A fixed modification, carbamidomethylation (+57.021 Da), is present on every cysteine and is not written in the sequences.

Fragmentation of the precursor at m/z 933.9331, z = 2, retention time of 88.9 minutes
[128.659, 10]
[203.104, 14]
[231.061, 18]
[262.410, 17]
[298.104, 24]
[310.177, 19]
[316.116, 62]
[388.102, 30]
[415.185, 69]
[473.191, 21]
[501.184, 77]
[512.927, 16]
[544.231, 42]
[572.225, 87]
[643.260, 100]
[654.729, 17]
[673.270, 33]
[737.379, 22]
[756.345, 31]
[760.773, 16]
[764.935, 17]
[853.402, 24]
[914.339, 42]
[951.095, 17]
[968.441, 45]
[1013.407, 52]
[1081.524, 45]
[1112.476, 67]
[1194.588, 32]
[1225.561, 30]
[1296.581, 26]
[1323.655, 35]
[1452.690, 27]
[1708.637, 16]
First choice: [+27.9949]-ASEVEEILDGNDEKYK (leaning, 75%); or AS[+27.9949]EVEEILDGNDEKYK (doubtful, 10%)
From protein: SWI/SNF-related matrix-associated actin-dependent regulator of chromatin subfamily B member 1 (SMARCB1, Q12824); Location: 93-108; Organism: Homo sapiens
Peak annotations (first sequence):
y2: 310.177
y7: 853.402
y8: 968.441
y9: 1081.524
y10: 1194.588
y11: 1323.655
y12: 1452.690
b3: 316.116
b4: 415.185
b5: 544.231
b6: 673.270
b3-H2O: 298.104

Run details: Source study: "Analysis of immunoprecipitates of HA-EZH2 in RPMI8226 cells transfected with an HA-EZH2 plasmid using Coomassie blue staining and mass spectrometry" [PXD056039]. Derived from Homo sapiens. The sample: strain: RPMI8226; material: myeloma cell line immunoprecipitate; genotype: transfected with HA-EZH2 plasmid; treatment: anti-HA immunoprecipitation (bait HA-EZH2); extract: anti-HA immunoprecipitate, SDS-PAGE gel band, trypsin digest. The digestion used trypsin. Instrument: LTQ Orbitrap (fragmentation by HCD).